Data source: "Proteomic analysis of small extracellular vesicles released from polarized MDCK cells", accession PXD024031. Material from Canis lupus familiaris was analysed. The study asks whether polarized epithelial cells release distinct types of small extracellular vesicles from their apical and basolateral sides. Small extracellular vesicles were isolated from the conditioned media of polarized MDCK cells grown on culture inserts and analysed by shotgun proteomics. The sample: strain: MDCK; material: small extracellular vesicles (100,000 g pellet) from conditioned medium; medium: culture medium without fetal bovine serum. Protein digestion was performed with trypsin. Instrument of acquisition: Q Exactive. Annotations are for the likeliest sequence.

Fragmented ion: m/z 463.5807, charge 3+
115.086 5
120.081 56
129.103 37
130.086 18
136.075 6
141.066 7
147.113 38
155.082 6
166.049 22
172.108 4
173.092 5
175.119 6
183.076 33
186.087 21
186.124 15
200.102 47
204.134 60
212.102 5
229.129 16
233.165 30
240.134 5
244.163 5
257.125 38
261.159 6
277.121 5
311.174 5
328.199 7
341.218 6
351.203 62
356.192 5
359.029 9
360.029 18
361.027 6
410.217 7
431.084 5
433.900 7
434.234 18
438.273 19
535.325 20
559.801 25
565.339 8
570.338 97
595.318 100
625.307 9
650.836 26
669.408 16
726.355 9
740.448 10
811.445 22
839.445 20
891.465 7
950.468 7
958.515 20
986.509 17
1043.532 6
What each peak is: y(1) +K at 147.113; y(2) +G at 204.134; y(3) +F at 351.203; y(5) +TI at 565.339; y(9) at 891.465; y(11) 2+ +AR at 559.801; y(12) 2+ +A at 595.318; b(2) +AQ at 200.102; y(1)-H2O at 129.103; y(1)-NH3 at 130.086; y(2)-H2O at 186.124; y(13)-NH3 2+ at 650.836; b(2)-NH3 at 183.076; a(2) at 172.108; internal-PG at 155.082; internal-PGG at 212.102; internal-IF-CO at 233.165; internal-IF at 261.159; imm F at 120.081
First choice: AQAARPGGDTIFGK (firm)
Mods: none | Precursor mass error: -0.4 ppm | Matched intensity: 54% | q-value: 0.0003 | Measured neutral mass: 1387.720 Da